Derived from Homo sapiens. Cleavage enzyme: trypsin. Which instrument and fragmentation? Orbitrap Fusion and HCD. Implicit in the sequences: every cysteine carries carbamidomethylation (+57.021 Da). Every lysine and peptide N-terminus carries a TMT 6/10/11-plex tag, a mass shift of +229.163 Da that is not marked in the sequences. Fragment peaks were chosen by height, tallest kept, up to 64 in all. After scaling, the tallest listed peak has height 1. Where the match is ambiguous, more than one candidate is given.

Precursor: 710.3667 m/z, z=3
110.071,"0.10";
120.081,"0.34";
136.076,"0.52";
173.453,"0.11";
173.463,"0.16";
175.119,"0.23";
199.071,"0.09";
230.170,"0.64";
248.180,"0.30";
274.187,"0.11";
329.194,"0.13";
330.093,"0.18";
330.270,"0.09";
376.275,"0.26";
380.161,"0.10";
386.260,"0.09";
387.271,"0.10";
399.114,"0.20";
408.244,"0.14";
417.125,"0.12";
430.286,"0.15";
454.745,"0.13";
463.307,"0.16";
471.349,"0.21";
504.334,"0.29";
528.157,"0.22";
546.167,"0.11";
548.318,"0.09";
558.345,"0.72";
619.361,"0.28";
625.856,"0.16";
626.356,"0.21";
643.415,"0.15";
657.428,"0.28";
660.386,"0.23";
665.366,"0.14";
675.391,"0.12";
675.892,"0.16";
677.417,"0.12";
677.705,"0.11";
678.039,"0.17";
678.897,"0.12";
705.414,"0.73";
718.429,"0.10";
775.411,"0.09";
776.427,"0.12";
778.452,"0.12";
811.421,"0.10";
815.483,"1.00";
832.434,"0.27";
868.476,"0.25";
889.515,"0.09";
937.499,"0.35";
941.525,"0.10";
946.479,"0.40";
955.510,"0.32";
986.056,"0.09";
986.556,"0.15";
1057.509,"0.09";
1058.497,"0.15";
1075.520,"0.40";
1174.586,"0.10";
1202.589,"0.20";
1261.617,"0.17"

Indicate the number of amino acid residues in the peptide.
16 residues.

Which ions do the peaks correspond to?
175.119 [y1 +R]; 274.187 [y2 +V]; 387.271 [y3 +L]; 660.386 [y5 +CL]; 775.411 [y6 +D]; 832.434 [y7 +G]; 946.479 [y8 +N]; 1075.520 [y9 +E]; 1174.586 [y10 +V]; 1261.617 [y11 +S]; 430.286 [b2 +SL]; 558.345 [b3 +Q]; 705.414 [b4 +F]; 868.476 [b5 +Y]; 955.510 [b6 +S]; 1057.509 [y9-H2O]; 1058.497 [y9-NH3]; 937.499 [b6-H2O]; 677.417 [a4]; 120.081 [Imm-F]; 136.076 [Imm-Y]; 230.170 [whole tag]

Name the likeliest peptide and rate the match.
SLQFYSVENGDCLLVR (confidence 99%)

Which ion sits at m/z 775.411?
The signal at m/z 775.411 corresponds to y6, namely the last 6 residues (DCLLVR), charge 1+.

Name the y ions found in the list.
y1, y2, y3, y5, y6, y7, y8, y9, y10 and y11.

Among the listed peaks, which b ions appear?
b2, b3, b4, b5 and b6.